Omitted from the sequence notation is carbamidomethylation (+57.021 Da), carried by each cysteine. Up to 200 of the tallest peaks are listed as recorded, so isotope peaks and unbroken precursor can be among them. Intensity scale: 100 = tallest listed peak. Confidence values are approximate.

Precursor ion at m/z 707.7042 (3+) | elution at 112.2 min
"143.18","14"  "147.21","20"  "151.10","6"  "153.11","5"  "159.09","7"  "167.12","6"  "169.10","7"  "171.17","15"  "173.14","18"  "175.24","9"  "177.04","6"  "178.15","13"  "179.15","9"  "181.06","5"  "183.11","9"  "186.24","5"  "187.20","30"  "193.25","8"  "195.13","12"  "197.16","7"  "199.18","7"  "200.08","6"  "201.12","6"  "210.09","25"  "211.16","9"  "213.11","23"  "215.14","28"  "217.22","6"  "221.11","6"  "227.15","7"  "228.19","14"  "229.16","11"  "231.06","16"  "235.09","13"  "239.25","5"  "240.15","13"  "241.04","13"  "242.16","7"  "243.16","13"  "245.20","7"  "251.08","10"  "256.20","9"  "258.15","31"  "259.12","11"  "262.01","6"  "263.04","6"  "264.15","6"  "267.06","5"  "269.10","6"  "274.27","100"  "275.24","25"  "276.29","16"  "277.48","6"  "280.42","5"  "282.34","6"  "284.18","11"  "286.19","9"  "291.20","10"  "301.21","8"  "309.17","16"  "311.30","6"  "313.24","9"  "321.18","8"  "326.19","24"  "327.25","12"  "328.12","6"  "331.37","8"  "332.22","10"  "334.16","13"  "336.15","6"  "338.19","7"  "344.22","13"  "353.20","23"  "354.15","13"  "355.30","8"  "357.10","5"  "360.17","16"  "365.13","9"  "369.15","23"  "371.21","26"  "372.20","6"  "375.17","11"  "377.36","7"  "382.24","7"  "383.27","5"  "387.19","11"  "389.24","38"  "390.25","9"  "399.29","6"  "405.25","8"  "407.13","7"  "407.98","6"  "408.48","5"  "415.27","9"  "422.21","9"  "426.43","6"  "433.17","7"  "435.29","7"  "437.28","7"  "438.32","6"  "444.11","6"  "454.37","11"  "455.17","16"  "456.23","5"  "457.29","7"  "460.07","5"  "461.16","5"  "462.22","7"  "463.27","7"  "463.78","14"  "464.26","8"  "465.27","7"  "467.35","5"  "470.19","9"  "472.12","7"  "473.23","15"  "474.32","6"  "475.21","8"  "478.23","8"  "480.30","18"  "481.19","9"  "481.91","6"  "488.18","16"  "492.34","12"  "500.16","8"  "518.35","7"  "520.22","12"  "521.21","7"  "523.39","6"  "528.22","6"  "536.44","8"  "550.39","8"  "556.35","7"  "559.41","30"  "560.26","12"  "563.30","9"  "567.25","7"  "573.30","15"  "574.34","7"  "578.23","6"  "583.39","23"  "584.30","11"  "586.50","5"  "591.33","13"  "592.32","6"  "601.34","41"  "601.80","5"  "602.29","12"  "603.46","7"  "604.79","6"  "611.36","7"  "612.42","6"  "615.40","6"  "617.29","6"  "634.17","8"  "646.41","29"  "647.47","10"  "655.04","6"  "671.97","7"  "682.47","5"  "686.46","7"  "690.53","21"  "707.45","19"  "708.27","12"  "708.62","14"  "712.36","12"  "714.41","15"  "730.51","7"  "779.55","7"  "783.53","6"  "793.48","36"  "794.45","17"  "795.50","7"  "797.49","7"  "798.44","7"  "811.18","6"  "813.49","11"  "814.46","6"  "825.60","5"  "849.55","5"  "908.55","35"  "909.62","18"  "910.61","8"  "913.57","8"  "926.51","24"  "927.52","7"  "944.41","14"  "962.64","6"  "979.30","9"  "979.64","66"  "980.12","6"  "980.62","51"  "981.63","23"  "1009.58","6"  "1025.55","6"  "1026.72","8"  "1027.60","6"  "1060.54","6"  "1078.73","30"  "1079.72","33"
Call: ITEEQLETVVADFSGLLEK
Estimated confidence: high
Formula: C94H153N21O34 | Mass error: +0.9 ppm | Matched intensity: 25% | Cleavages seen: 14 of 18 | Precursor neutral mass: 2120.091 Da | Specificity: one end was not made by the enzyme
Marked peaks: 147.21 y1, 187.20 a2, 215.14 b2, 258.15 y2-H2O, 326.19 b3-H2O, 344.22 b3, 389.24 y3, 390.25 y3 iso1, 473.23 b4, 474.32 b4 iso1, 559.41 y5, 560.26 y5 iso1, 601.34 b5, 646.41 y6, 647.47 y6 iso1, 714.41 b6, 793.48 y7, 794.45 y7 iso1, 908.55 y8, 909.62 y8 iso1, 926.51 b8-H2O, 944.41 b8, 979.64 y9, 1078.73 y10

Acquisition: Proteolysis was carried out with trypsin. Fragmentation mode: HCD. MS2 resolution: low (0.5 m/z tolerance).